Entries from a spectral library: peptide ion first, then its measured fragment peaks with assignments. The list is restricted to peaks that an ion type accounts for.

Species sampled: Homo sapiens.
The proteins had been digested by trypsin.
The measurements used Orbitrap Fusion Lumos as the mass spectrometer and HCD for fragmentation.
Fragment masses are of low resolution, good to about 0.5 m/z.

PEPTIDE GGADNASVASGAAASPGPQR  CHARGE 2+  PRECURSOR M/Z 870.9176
168.1 [162] (b3-18)
175.1 [127] (y1)
186.0 [188] (b3)
398.1 [103] (b5-17)
469.1 [261] (b6-17)
486.2 [104] (b6)
554.3 [403] (y5)
641.3 [211] (y6)
655.3 [103] (b8-17)
712.4 [139] (y7)
783.3 [177] (y8)
842.3 [104] (y19(2+))
861.7 [999] (precursor-18(2+))
911.4 [308] (y10)
912.4 [190] (y10 M+1)
998.6 [466] (y11)
999.5 [202] (y11 M+1)
1069.5 [924] (y12)
1070.5 [433] (y12 M+1)
1168.7 [298] (y13)
1169.7 [177] (y13 M+1)
1255.6 [383] (y14)
1256.6 [294] (y14 M+1)
Chance of being right: 0.99

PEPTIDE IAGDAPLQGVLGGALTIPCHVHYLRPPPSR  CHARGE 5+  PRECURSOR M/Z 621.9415
185.2 [68] (b2)
244.2 [35] (y2-18)
339.2 [40] (b4-18)
412.2 [85] (b9(2+) or y7(2+))
428.2 [51] (b5)
525.4 [57] (b6)
691.3 [114] (y19(3+) or y6-18)
780.1 [999] (y13(2+))
823.5 [114] (b9)
836.7 [184] (y14(2+))
887.2 [317] (y15(2+))
922.5 [46] (b10)
943.8 [89] (y16(2+))
1036.3 [113] (y19(2+))
Chance of being right: 0.99